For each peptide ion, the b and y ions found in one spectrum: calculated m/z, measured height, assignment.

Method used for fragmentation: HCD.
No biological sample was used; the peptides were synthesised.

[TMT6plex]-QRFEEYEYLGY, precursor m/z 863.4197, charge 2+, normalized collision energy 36
182.081 (rel. int. 1200) (y1)
239.103 (rel. int. 1100) (y2)
352.187 (rel. int. 100) (y3)
358.229 (rel. int. 200) (b1)
460.245 (rel. int. 2100) (b5++)
514.330 (rel. int. 300) (b2)
541.777 (rel. int. 1600) (b6++)
606.298 (rel. int. 10000) (b7++)
687.830 (rel. int. 3201) (b8++)
744.372 (rel. int. 600) (b9++)
772.883 (rel. int. 400) (b10++)
790.441 (rel. int. 500) (b4)
919.484 (rel. int. 1300) (b5)
1082.547 (rel. int. 700) (b6)
1211.589 (rel. int. 4399) (b7)
1374.653 (rel. int. 1000) (b8)
1544.758 (rel. int. 200) (b10)

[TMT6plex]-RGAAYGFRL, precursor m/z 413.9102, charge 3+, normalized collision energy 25
132.102 (rel. int. 1600) (y1)
193.639 (rel. int. 1700) (b1++)
222.150 (rel. int. 1100) (b2++)
293.187 (rel. int. 1500) (b4++)
328.182 (rel. int. 2400) (y5++)
374.719 (rel. int. 1300) (b5++)
403.230 (rel. int. 6699) (b6++)
435.271 (rel. int. 1300) (y3)
476.764 (rel. int. 5801) (b7++)
492.293 (rel. int. 10000) (y4)
655.356 (rel. int. 5498) (y5)
726.393 (rel. int. 800) (y6)
797.430 (rel. int. 700) (y7)
854.452 (rel. int. 800) (y8)

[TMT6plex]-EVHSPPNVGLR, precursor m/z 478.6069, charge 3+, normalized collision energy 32
175.119 (rel. int. 600) (y1)
298.174 (rel. int. 3101) (b3++)
328.198 (rel. int. 1801) (y6++)
341.690 (rel. int. 1801) (b4++)
345.224 (rel. int. 500) (y3)
359.213 (rel. int. 2000) (b1)
376.724 (rel. int. 5898) (y7++)
390.216 (rel. int. 900) (b5++)
444.293 (rel. int. 700) (y4)
458.281 (rel. int. 5200) (b2)
495.764 (rel. int. 200) (b7++)
558.336 (rel. int. 1600) (y5)
573.809 (rel. int. 100) (b9++)
595.340 (rel. int. 3201) (b3)
630.351 (rel. int. 100) (b10++)
655.389 (rel. int. 10000) (y6)
682.372 (rel. int. 2600) (b4)
752.441 (rel. int. 5000) (y7)
839.473 (rel. int. 1200) (y8)

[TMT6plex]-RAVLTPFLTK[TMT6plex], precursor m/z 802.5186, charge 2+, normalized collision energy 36
376.276 (rel. int. 8999) (y1)
386.271 (rel. int. 5298) (b1)
434.284 (rel. int. 400) (b6++)
457.308 (rel. int. 1200) (b2)
477.323 (rel. int. 5801) (y2)
507.819 (rel. int. 800) (b7++)
556.377 (rel. int. 1300) (b3)
564.361 (rel. int. 600) (b8++)
590.407 (rel. int. 2700) (y3)
614.884 (rel. int. 300) (b9++)
669.461 (rel. int. 1400) (b4)
737.476 (rel. int. 900) (y4)
770.509 (rel. int. 2700) (b5)
834.529 (rel. int. 10000) (y5)
935.576 (rel. int. 3101) (y6)
1014.630 (rel. int. 1600) (b7)
1048.660 (rel. int. 2800) (y7)
1127.714 (rel. int. 1899) (b8)
1147.729 (rel. int. 1801) (y8)
1218.766 (rel. int. 3799) (y9)
1228.761 (rel. int. 1899) (b9)

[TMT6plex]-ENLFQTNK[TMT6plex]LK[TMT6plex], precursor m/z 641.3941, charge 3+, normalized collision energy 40
359.213 (rel. int. 3101) (b1)
376.276 (rel. int. 10000) (y1)
423.812 (rel. int. 6001) (y3++)
473.256 (rel. int. 3799) (b2)
480.834 (rel. int. 500) (y4++)
489.360 (rel. int. 2800) (y2)
531.358 (rel. int. 1000) (y5++)
586.340 (rel. int. 4299) (b3)
595.387 (rel. int. 700) (y6++)
668.921 (rel. int. 700) (y7++)
717.411 (rel. int. 700) (b8++)
725.463 (rel. int. 500) (y8++)
733.408 (rel. int. 2400) (b4)
773.953 (rel. int. 600) (b9++)
846.618 (rel. int. 600) (y3)
861.467 (rel. int. 1400) (b5)
960.661 (rel. int. 700) (y4)
1061.708 (rel. int. 1000) (y5)
1189.767 (rel. int. 500) (y6)

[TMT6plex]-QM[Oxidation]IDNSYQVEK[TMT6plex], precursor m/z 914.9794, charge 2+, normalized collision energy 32
358.229 (rel. int. 7900) (b1)
376.276 (rel. int. 10000) (y1)
505.318 (rel. int. 5801) (y2)
604.387 (rel. int. 4199) (y3)
618.348 (rel. int. 1400) (b3)
732.445 (rel. int. 3101) (y4)
733.375 (rel. int. 3701) (b4)
895.509 (rel. int. 2500) (y5)
934.450 (rel. int. 1000) (b6)
982.541 (rel. int. 2500) (y6)
1096.584 (rel. int. 7500) (y7)
1211.611 (rel. int. 3301) (y8)
1225.572 (rel. int. 1200) (b8)
1324.695 (rel. int. 2400) (y9)
1453.683 (rel. int. 1200) (b10)
1471.730 (rel. int. 1100) (y10)

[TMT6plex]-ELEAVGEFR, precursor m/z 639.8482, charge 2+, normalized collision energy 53
175.119 (rel. int. 8701) (y1)
322.187 (rel. int. 6001) (y2)
359.213 (rel. int. 10000) (b1)
451.230 (rel. int. 100) (y3)
472.297 (rel. int. 3899) (b2)
508.251 (rel. int. 400) (y4)
601.339 (rel. int. 7700) (b3)
607.320 (rel. int. 200) (y5)
672.377 (rel. int. 2800) (b4)
678.357 (rel. int. 500) (y6)
771.445 (rel. int. 300) (b5)
807.400 (rel. int. 100) (y7)
828.466 (rel. int. 200) (b6)
920.484 (rel. int. 200) (y8)

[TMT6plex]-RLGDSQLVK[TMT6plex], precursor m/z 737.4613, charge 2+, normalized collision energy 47
336.206 (rel. int. 800) (b4++)
376.276 (rel. int. 6899) (y1)
386.271 (rel. int. 4099) (b1)
443.751 (rel. int. 800) (b6++)
475.344 (rel. int. 2700) (y2)
499.355 (rel. int. 400) (b2)
556.377 (rel. int. 1400) (b3)
588.428 (rel. int. 1400) (y3)
671.404 (rel. int. 10000) (b4)
758.436 (rel. int. 2200) (b5)
803.519 (rel. int. 1700) (y5)
886.494 (rel. int. 800) (b6)
975.567 (rel. int. 400) (y7)
999.578 (rel. int. 500) (b7)
1088.651 (rel. int. 500) (y8)
1098.647 (rel. int. 700) (b8)

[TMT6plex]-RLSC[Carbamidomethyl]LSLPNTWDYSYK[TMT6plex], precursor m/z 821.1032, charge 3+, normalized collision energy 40
193.639 (rel. int. 200) (b1++)
293.697 (rel. int. 300) (b3++)
373.713 (rel. int. 1000) (b4++)
376.276 (rel. int. 10000) (y1)
386.271 (rel. int. 1200) (b1)
430.255 (rel. int. 1200) (b5++)
473.771 (rel. int. 6299) (b6++)
530.313 (rel. int. 2600) (b7++)
539.339 (rel. int. 5601) (y2)
578.839 (rel. int. 800) (b8++)
626.371 (rel. int. 7300) (y3)
635.861 (rel. int. 2700) (b9++)
686.384 (rel. int. 600) (b10++)
746.418 (rel. int. 700) (b4)
779.424 (rel. int. 800) (b11++)
789.434 (rel. int. 7300) (y4)
836.938 (rel. int. 700) (b12++)
859.502 (rel. int. 1200) (b5)
904.461 (rel. int. 5898) (y5)
946.534 (rel. int. 4500) (b6)
1059.618 (rel. int. 3501) (b7)
1090.541 (rel. int. 1700) (y6)
1191.588 (rel. int. 800) (y7)
1270.714 (rel. int. 1000) (b9)
1305.631 (rel. int. 400) (y8)
1402.684 (rel. int. 600) (y9)
1672.868 (rel. int. 200) (b12)

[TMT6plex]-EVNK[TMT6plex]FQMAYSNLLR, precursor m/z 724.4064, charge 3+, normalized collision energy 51
175.119 (rel. int. 10000) (y1)
288.203 (rel. int. 1400) (y2)
359.213 (rel. int. 9600) (b1)
401.287 (rel. int. 800) (y3)
458.281 (rel. int. 2900) (b2)
465.295 (rel. int. 3501) (b4++)
515.330 (rel. int. 600) (y4)
538.829 (rel. int. 2400) (b5++)
572.324 (rel. int. 2400) (b3)
602.362 (rel. int. 1200) (y5)
602.858 (rel. int. 4700) (b6++)
668.378 (rel. int. 1300) (b7++)
703.897 (rel. int. 600) (b8++)
765.425 (rel. int. 600) (y6)
836.462 (rel. int. 500) (y7)
929.582 (rel. int. 200) (b4)
967.503 (rel. int. 200) (y8)
1095.562 (rel. int. 200) (y9)

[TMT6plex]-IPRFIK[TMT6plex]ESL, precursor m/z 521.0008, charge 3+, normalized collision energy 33
132.102 (rel. int. 1764) (y1)
219.134 (rel. int. 2351) (y2)
298.708 (rel. int. 4702) (b3++)
343.254 (rel. int. 7351) (b1)
372.242 (rel. int. 882) (b4++)
609.874 (rel. int. 10000) (y8++)
705.434 (rel. int. 3822) (y4)
818.518 (rel. int. 882) (y5)
965.587 (rel. int. 1176) (y6)